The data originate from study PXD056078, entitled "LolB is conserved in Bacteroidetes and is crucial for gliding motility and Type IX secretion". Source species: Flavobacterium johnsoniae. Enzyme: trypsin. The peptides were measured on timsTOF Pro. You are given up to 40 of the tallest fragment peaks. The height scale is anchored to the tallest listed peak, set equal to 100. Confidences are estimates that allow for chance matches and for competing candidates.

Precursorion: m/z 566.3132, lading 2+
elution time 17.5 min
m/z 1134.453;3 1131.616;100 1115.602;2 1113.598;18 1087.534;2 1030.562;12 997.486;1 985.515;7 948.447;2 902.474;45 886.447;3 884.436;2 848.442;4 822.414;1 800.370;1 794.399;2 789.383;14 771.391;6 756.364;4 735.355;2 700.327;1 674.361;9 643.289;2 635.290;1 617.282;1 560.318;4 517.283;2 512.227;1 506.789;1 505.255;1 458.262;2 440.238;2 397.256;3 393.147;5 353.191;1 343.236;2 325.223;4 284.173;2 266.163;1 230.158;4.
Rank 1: TKLDNYLHK
Certainty: high, 99%
Modifications: none | Calculated monoisotopic mass: 1130.6084 Da | Error: +3.0 ppm | Cleavages seen: 8 of 8 | Precursor neutral mass: 1130.612 Da
What each peak is:
- p, 1131.616
- y7, 902.474
- y6, 789.383
- y8, 1030.562
- y5, 674.361
- b8, 985.515
- y6-H2O, 771.391
- b3-H2O, 325.223
- y4, 560.318
- b7, 848.442
- y3, 397.256
- b6, 735.355
- b4, 458.262
- b3, 343.236
- y2, 284.173
- y8-H2O 2+, 506.789
- y2-H2O, 266.163